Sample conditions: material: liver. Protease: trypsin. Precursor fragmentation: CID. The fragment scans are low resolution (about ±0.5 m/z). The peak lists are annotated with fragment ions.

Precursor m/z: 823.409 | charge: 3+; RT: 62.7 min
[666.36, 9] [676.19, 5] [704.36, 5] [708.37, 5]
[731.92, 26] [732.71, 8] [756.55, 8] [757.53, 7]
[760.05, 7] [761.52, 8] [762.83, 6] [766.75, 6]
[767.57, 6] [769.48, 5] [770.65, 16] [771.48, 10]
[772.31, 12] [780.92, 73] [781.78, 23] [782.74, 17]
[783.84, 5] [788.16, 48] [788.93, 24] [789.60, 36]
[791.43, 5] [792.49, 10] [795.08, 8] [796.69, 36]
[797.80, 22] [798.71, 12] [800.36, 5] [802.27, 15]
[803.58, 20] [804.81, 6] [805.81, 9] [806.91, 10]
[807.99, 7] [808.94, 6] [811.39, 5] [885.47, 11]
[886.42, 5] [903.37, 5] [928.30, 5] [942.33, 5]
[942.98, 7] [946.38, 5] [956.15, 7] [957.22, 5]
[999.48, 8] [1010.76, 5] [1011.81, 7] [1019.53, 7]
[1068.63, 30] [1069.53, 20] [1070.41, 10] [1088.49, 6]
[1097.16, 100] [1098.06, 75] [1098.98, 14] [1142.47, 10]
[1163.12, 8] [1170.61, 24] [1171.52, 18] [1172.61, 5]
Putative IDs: unidentified
Precursor neutral mass: 2467.205 Da